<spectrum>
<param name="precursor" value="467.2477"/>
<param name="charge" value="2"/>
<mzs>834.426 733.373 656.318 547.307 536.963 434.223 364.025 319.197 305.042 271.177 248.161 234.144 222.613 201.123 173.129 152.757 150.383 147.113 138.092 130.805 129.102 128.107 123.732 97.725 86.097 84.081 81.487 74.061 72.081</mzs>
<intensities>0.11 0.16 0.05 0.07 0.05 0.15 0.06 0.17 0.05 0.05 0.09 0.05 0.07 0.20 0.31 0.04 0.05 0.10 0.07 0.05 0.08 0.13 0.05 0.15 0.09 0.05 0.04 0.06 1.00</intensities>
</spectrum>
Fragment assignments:
  72.08 imm V
  74.06 imm T
  84.08 imm K-NH3
  86.10 imm L/I
  129.10 y1-H2O
  147.11 y1
  173.13 a2
  201.12 b2
  248.16 y2
  319.20 y3
  434.22 y4
  547.31 y5
  733.37 y7
  834.43 y8
Best match: VTDALN(deam)ATK, probability 99%
Formula: C39H68N10O16
Calculated mass: 932.4815 Da
Precursor error: -0.7 ppm
Measured neutral mass: 932.481 Da
Residues whose order the peaks leave open: D3-A4

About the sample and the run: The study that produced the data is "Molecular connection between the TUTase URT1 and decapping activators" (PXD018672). Taxon: Arabidopsis thaliana. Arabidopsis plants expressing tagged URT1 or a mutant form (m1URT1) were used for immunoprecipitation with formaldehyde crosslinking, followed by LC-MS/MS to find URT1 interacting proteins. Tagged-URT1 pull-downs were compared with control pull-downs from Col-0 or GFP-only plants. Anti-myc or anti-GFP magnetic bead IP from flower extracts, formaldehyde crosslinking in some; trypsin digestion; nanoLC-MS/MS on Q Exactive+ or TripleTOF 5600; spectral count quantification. Proteins were digested with trypsin.